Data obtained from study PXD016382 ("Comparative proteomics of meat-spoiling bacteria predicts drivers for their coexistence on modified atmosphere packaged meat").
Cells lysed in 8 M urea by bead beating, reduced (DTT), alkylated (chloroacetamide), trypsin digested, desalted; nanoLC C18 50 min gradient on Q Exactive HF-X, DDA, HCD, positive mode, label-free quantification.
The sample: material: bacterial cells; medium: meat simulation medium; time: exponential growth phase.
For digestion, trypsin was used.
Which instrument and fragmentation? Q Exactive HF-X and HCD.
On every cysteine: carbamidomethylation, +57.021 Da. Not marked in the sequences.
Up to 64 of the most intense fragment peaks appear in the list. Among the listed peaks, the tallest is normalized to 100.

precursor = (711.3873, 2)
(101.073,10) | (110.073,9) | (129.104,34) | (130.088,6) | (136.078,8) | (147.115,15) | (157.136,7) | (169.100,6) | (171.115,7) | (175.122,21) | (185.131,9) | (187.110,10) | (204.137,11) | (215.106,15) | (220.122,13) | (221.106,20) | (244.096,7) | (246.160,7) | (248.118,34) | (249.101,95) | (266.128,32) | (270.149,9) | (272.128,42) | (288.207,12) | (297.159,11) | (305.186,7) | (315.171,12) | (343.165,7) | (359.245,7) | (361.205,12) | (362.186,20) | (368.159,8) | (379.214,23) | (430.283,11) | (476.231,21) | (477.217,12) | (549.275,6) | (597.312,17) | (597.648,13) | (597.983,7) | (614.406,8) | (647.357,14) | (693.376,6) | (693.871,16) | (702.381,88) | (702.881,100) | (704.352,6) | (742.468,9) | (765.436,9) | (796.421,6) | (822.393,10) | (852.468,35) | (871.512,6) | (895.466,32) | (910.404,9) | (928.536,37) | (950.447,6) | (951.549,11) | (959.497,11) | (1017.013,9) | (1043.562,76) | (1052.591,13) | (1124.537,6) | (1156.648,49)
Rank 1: QHLN[Deamidated]GEQALALAR 0.99
Theoretical neutral mass: 1420.7423 Da
Intensity explained: 60%
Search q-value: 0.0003
Measured neutral mass: 1420.760 Da
Ions assigned: parent-NH3(2+) = 702.881, b2-NH3 = 249.101, parent-H2O(2+) = 702.381, y10 = 1043.562, y11 = 1156.648, y9 = 928.536, b2-H2O = 248.118, b2 = 266.128, b3 = 379.214, b4-H2O = 476.231, y1 = 175.122, b3-NH3 = 362.186, y12(2+) = 647.357, b3-H2O = 361.205, b4-NH3 = 477.217, y4 = 430.283, a1 = 101.073, immonium H = 110.073, y7 = 742.468, AL internal = 185.131, y6 = 614.406, y3 = 359.245, y2 = 246.160, AL-CO internal = 157.136, y8 = 871.512